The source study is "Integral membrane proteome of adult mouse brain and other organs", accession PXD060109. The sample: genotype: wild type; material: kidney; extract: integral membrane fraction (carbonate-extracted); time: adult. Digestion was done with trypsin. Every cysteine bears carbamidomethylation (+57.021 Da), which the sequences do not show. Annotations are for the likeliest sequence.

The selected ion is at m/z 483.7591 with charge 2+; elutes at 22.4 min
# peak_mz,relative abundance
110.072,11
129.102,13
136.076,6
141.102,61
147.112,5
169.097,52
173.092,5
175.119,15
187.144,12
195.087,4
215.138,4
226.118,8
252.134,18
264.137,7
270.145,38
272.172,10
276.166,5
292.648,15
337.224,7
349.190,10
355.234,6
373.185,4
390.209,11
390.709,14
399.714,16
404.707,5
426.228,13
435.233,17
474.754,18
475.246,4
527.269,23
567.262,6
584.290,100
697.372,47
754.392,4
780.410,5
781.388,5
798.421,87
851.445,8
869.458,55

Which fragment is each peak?
mz,ion
110.072,imm(H)
141.102,a2+
169.097,b2+
173.092,internal-AT
175.119,y1+
187.144,internal-TL-CO
195.087,internal-GH
215.138,internal-TL
252.134,b3-H2O+
264.137,y4++
270.145,b3+
276.166,y2+
292.648,y5++
349.190,y6++
373.185,y3-NH3+
390.209,y3+
390.709,y7-H2O++
399.714,y7++
426.228,y8-H2O++
435.233,y8++
474.754,prec-H2O++
475.246,prec-NH3++
527.269,y4+
567.262,y5-NH3+
584.290,y5+
697.372,y6+
780.410,y7-H2O+
781.388,y7-NH3+
798.421,y7+
851.445,y8-H2O+
869.458,y8+

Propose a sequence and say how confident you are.
PATLGHNTR
Confidence: almost certain, 99%
Competing matches: none found

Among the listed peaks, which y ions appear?
y1, y2, y3, y4, y5, y6, y7 and y8.

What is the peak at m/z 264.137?
m/z 264.137 is labelled y4++, which refers to the last 4 residues (HNTR), charge 2+.